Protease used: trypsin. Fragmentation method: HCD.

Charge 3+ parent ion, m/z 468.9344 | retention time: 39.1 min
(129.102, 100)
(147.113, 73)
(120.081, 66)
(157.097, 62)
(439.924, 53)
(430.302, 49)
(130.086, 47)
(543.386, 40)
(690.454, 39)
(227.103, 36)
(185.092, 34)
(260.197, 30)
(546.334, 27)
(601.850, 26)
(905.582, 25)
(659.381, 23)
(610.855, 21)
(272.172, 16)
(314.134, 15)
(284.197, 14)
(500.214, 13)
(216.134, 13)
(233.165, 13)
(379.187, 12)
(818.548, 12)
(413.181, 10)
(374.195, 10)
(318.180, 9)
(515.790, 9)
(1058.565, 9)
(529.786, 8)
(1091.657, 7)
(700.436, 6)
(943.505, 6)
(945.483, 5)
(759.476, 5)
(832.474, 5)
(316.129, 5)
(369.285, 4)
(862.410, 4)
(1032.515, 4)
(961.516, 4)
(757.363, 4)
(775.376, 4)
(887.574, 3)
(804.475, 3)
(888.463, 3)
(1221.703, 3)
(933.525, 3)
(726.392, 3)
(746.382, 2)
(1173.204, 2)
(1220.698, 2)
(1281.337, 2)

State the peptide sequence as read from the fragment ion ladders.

Neutral precursor mass: 1403.781 Da, from m/z 468.9344 at charge 3+.

The y series is read from the C-terminus and starts from water plus a proton (19.018):
y1 147.113: +128.095 = K
y2 260.197: +113.084 = L/I
y4 430.302: +170.105 = maybe A + V, or G + L/I; order not shown
y5 543.386: +113.084 = L/I
y6 690.454: +147.068 = F
y7 818.548: +128.094 = K
y8 905.582: +87.034 = S
y9 1091.657: +186.075 = W
y10 1220.698: +129.041 = E
Final y -> MH+: 184.09 = maybe P + S; order not shown

Reading the b ions from the N-terminus, with a proton (1.007) as the start:
b2 185.092: +184.085 = maybe P + S; order not shown
b3 314.134: +129.042 = E
b4 500.214: +186.080 = W
b ion 862.410: +362.196 = a stretch of undetermined residues
b ion 1032.515: +170.105 = maybe A + V, or G + L/I; order not shown
Step from the last b ion to MH+ less water: 354.26 = a stretch of undetermined residues

The complement of y 430.302 lies 57.02 from b 1032.515: G
The complement of y 260.197 lies 113.08 from b 1032.515: L/I

From these steps alone: [184.085]EWSKFLGLLK. Leu and Ile weigh the same, so both are written L.

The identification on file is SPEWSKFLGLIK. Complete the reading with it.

- SP: calculated 184.085, observed 184.085
Calculated mass 1403.781 Da; observed 1403.781 Da.

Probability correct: 99%
What each peak is: immonium F at 120.081; y1-H2O at 129.102; y1-NH3 at 130.086; y1 at 147.113; a2 at 157.097; b2 at 185.092; internal SK at 216.134; internal PE at 227.103; y2 at 260.197; internal LGL at 284.197; b3 at 314.134; internal EW at 316.129; internal FLG at 318.180; internal PEW at 413.181; y4 at 430.302; y11^3 at 439.924; b4 at 500.214; y5 at 543.386; y9^2 at 546.334; y10-H2O^2 at 601.850; y10^2 at 610.855; y11^2 at 659.381; y6 at 690.454; internal PEWSKF at 775.376; y7 at 818.548; b7 at 862.410; y8-H2O at 887.574; y8 at 905.582; b9 at 1032.515; y9 at 1091.657; y10 at 1220.698; y10 iso1 at 1221.703